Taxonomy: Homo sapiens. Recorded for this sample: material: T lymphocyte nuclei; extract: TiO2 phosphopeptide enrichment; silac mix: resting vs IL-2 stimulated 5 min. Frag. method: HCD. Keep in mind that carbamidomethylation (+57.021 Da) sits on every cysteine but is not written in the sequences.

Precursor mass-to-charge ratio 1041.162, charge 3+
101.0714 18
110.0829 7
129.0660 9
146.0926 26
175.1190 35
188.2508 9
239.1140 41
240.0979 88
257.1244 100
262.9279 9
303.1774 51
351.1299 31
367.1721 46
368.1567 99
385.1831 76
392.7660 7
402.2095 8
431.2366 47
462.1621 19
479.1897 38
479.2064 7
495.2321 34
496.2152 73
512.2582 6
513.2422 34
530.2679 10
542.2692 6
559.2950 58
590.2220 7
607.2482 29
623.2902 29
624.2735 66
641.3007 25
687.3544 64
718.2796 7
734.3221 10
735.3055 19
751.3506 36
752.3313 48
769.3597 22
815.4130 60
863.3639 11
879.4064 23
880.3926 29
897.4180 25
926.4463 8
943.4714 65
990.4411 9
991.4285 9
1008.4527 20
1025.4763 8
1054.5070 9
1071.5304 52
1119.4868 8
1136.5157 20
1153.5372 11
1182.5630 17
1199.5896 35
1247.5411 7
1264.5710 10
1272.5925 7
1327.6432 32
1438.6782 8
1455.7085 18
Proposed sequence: QQQQQQQQQQQQQQQQQQQQQQQR via the M+1 peak
Match confidence: probable
From protein: Transcriptional activator MN1 (MN1, Q10571) | Neutral mass: 3120.464 Da (M+1 peak)
Interpreted peaks: b2 = 257.12 | b3-NH3 = 368.16 | b2-NH3 = 240.10 | b3 = 385.18 | b4-NH3 = 496.22 | b5-NH3 = 624.27 | y7 = 943.47 | y5 = 687.35 | y6 = 815.41 | y4 = 559.30 | y8 = 1071.53 | y2 = 303.18 | b6-NH3 = 752.33 | y3 = 431.24 | b3-H2O = 367.17 | b2-H2O = 239.11 | b6-H2O = 751.35 | y9 = 1199.59 | y1 = 175.12 | b4 = 513.24 | b4-H2O = 495.23 | y10 = 1327.64 | b7-NH3 = 880.39 | b5-H2O = 623.29 | b5 = 641.30 | b7 = 897.42 | b7-H2O = 879.41 | b6 = 769.36 | b8-NH3 = 1008.45 | b9-NH3 = 1136.52 | a1 = 101.07 | y11 = 1455.71 | y9-NH3 = 1182.56 | b9 = 1153.54 | b10-NH3 = 1264.57 | y8-NH3 = 1054.51 | y11-NH3 = 1438.68 | b8 = 1025.48 | y7-NH3 = 926.45 | y4-NH3 = 542.27